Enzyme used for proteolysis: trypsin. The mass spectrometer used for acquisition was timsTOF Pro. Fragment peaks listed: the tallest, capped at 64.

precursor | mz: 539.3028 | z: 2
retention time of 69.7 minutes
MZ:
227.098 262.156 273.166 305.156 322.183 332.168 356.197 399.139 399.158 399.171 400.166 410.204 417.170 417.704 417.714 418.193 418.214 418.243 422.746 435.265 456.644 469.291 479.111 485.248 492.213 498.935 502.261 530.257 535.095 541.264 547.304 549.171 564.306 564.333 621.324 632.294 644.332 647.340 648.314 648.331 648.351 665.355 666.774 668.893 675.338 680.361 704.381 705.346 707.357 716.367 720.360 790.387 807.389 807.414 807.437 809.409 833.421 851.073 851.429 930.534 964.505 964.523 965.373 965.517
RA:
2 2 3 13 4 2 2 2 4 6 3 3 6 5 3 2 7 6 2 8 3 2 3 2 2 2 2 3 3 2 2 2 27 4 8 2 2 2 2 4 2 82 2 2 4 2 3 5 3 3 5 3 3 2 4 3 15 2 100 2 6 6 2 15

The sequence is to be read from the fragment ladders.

With m/z 539.3028 and charge 2+, the precursor has a neutral mass of 1076.591 Da.

For the y series, read from the C-terminus and start from water plus a proton (19.018):
y2 322.183: +303.165 = a mass that would fit F + R
y3 435.265: +113.082 = L/I
y4 564.306: +129.041 = E
y5 665.355: +101.049 = T
y6 851.429: +186.074 = W
y7 964.505: +113.076 = L/I
Last y ion to whole peptide (MH+): 113.09 = L/I

Result: LLWTEL[303.165 Da], incomplete where a mass is shown. L stands for leucine or isoleucine, which have the same mass.

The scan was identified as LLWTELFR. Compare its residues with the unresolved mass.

FR weighs 303.170, for the gap of 303.165.
Whole peptide: calculated 1076.602 Da, measured 1076.591.

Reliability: 99%
Identified fragments:
305.156,y2-NH3
322.183,y2
399.158,int WTE-H2O
417.170,int WTE
417.704,y6-NH3^2+
418.243,y3-NH3
435.265,y3
530.257,int LWTE
564.306,y4
647.340,y5-H2O
648.331,y5-NH3
665.355,y5
833.421,y6-H2O
851.429,y6
964.505,y7